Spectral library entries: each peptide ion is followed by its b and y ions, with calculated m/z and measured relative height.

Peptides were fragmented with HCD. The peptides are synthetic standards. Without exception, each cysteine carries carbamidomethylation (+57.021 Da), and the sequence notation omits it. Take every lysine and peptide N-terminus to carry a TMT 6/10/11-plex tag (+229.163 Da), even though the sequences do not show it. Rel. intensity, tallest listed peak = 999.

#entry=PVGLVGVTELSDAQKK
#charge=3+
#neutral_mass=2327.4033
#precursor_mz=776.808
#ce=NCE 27
(367.270 | 10) [y2^2+]
(376.276 | 120) [y1]
(426.291 | 140) [b2]
(431.300 | 40) [y3^2+]
(466.818 | 999) [y4^2+]
(483.313 | 40) [b3]
(524.332 | 70) [y5^2+]
(567.848 | 60) [y6^2+]
(596.397 | 80) [b4]
(624.390 | 120) [y7^2+]
(688.911 | 30) [y8^2+]
(695.465 | 140) [b5]
(733.534 | 30) [y2]
(739.435 | 90) [y9^2+]
(752.487 | 60) [b6]
(788.969 | 30) [y10^2+]
(817.480 | 230) [y11^2+]
(851.555 | 60) [b7]
(861.592 | 20) [y3]
(867.014 | 100) [y12^2+]
(923.556 | 30) [y13^2+]
(932.629 | 30) [y4]
(952.067 | 110) [y14^2+]
(977.075 | 60) [b15^2+]
(1001.601 | 40) [y15^2+]
(1047.656 | 20) [y5]
(1081.646 | 40) [b9]
(1134.688 | 30) [y6]
(1396.788 | 80) [b12]

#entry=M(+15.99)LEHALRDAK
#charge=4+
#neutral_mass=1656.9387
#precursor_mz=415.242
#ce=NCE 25
(347.212 | 432) [y7^3+]
(376.276 | 108) [y1]
(377.206 | 135) [b1]
(378.699 | 135) [b4^2+]
(404.552 | 27) [b8^3+]
(414.218 | 27) [b5^2+]
(447.313 | 54) [y2]
(451.785 | 999) [y6^2+]
(490.290 | 216) [b2]
(520.314 | 675) [y7^2+]
(562.340 | 27) [y3]
(584.835 | 54) [y8^2+]
(619.332 | 162) [b3]
(641.377 | 27) [y9^2+]

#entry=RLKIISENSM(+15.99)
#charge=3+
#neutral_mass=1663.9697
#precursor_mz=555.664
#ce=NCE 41
(166.053 | 589) [y1]
(193.639 | 60) [b1^2+]
(253.085 | 240) [y2]
(386.271 | 140) [b1]
(428.810 | 130) [b3^2+]
(485.352 | 230) [b4^2+]
(499.355 | 40) [b2]
(541.894 | 260) [b5^2+]
(585.410 | 290) [b6^2+]
(649.932 | 919) [b7^2+]
(706.953 | 999) [b8^2+]
(750.469 | 80) [b9^2+]
(969.697 | 30) [b4]

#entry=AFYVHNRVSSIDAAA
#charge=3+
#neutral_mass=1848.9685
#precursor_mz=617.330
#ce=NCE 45
(161.092 | 400) [y2]
(301.207 | 589) [b1]
(424.237 | 180) [b5^2+]
(448.276 | 809) [b2]
(481.258 | 110) [b6^2+]
(559.309 | 290) [b7^2+]
(608.843 | 60) [b8^2+]
(611.339 | 999) [b3]
(652.359 | 130) [b9^2+]
(695.875 | 250) [b10^2+]
(710.407 | 579) [b4]
(752.417 | 120) [b11^2+]
(809.931 | 779) [b12^2+]
(847.466 | 160) [b5]
(961.509 | 70) [b6]
(1390.743 | 60) [b10]

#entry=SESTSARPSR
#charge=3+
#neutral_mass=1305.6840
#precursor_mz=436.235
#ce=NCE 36
(175.119 | 450) [y1]
(359.204 | 999) [y3]
(431.230 | 450) [y8^2+]
(446.245 | 629) [b2]
(474.751 | 170) [b7^2+]
(533.277 | 450) [b3]
(634.325 | 200) [b4]
(721.357 | 180) [b5]

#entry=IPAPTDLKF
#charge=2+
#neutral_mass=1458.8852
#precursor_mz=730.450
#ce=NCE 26
(343.254 | 569) [b1]
(475.281 | 40) [y6^2+]
(511.344 | 40) [b3]
(523.344 | 20) [y2]
(559.326 | 70) [y8^2+]
(636.428 | 120) [y3]
(647.910 | 60) [b8^2+]
(751.455 | 10) [y4]
(824.472 | 90) [b6]
(949.556 | 110) [y6]
(1020.593 | 20) [y7]
(1117.646 | 999) [y8]

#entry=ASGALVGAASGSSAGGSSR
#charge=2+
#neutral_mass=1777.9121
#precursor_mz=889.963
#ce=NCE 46
(175.119 | 320) [y1]
(262.151 | 80) [y2]
(301.207 | 380) [b1]
(349.183 | 40) [y3]
(383.178 | 10) [y9^2+]
(388.239 | 280) [b2]
(406.204 | 50) [y4]
(445.261 | 589) [b3]
(463.226 | 80) [y5]
(516.298 | 999) [b4]
(534.263 | 90) [y6]
(621.295 | 60) [y7]
(629.382 | 619) [b5]
(708.327 | 30) [y8]
(728.450 | 160) [b6]
(765.349 | 60) [y9]
(785.472 | 220) [b7]
(852.381 | 50) [y10]
(856.509 | 100) [b8]
(923.418 | 40) [y11]
(927.546 | 30) [b9]
(994.455 | 20) [y12]
(1051.476 | 100) [y13]
(1150.545 | 50) [y14]
(1263.629 | 20) [y15]
(1391.687 | 10) [y17]
(1478.719 | 20) [y18]

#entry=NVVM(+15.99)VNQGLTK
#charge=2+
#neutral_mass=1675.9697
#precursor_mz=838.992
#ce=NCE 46
(344.213 | 999) [b1]
(376.276 | 250) [y1]
(443.282 | 589) [b2]
(477.323 | 190) [y2]
(542.350 | 370) [b3]
(590.407 | 50) [y3]
(647.429 | 120) [y4]
(689.385 | 30) [b4]
(775.488 | 30) [y5]
(889.530 | 40) [y6]
(988.599 | 20) [y7]

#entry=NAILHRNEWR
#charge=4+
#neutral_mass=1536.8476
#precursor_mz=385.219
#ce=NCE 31
(175.119 | 120) [y1]
(299.819 | 70) [y6^3+]
(337.514 | 30) [y7^3+]
(344.213 | 460) [b1]
(361.198 | 270) [y2]
(380.696 | 80) [y5^2+]
(415.250 | 999) [b2]
(449.226 | 599) [y6^2+]
(490.241 | 20) [y3]
(505.768 | 909) [y7^2+]
(528.334 | 220) [b3]
(562.310 | 50) [y8^2+]
(604.284 | 80) [y4]
(641.418 | 20) [b4]

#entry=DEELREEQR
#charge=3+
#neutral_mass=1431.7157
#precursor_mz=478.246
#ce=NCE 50
(175.119 | 999) [y1]
(303.178 | 480) [y2]
(345.197 | 709) [b1]
(415.728 | 50) [y6^2+]
(432.220 | 120) [y3]
(436.737 | 90) [b5^2+]
(474.240 | 579) [b2]
(561.263 | 190) [y4]
(603.282 | 390) [b3]
(716.366 | 50) [b4]

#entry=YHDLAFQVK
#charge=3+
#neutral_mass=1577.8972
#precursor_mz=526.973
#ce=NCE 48
(265.650 | 480) [b2^2+]
(323.163 | 999) [b3^2+]
(376.276 | 450) [y1]
(379.705 | 90) [b4^2+]
(393.234 | 290) [b1]
(415.224 | 30) [b5^2+]
(475.344 | 270) [y2]
(530.292 | 140) [b2]
(603.403 | 70) [y3]
(645.319 | 480) [b3]
(750.471 | 30) [y4]
(758.403 | 60) [b4]
(829.441 | 40) [b5]